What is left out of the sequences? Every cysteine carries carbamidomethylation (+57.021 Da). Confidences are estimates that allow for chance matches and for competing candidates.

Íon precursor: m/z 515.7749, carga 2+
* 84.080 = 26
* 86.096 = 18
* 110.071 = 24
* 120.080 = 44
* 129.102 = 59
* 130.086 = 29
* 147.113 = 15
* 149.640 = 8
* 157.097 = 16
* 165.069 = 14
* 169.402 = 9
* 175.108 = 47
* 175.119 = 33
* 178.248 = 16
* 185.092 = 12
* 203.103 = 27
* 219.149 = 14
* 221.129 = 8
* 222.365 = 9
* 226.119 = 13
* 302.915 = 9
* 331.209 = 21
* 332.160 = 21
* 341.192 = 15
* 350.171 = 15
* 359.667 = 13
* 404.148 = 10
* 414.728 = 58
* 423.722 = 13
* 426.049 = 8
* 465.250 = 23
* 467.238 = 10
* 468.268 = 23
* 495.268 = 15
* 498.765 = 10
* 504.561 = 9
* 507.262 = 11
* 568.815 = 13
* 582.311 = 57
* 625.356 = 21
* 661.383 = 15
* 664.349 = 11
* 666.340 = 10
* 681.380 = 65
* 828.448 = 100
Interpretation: TTFVNHGVR
Chance of being right: 99%
Mass error: -0.3 ppm; Share of listed intensity explained: 67%; Backbone bonds with an ion: 7 of 8; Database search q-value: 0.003; Specificity: one end was not made by the enzyme; Residues the ladder does not order: G7-V8
Fragment annotation: 828.45 (y7), 681.38 (y6), 129.10 (int GV-CO), 414.73 (y7++), 582.31 (y5), 175.11 (a2), 120.08 (immonium F), 175.12 (y1), 203.10 (b2), 110.07 (immonium H), 468.27 (y4), 465.25 (y8++), 331.21 (y3), 332.16 (b3-H2O), 157.10 (int GV), 341.19 (y6++), 350.17 (b3), 185.09 (b2-H2O), 664.35 (y6-NH3), 507.26 (p-NH3++)

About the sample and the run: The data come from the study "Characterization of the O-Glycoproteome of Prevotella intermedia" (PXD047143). The specimen is from Prevotella intermedia ATCC 25611 = DSM 20706. Sample conditions: strain: ATCC 25611. The protease here was trypsin. Mass spectrometer used: Orbitrap Fusion Lumos.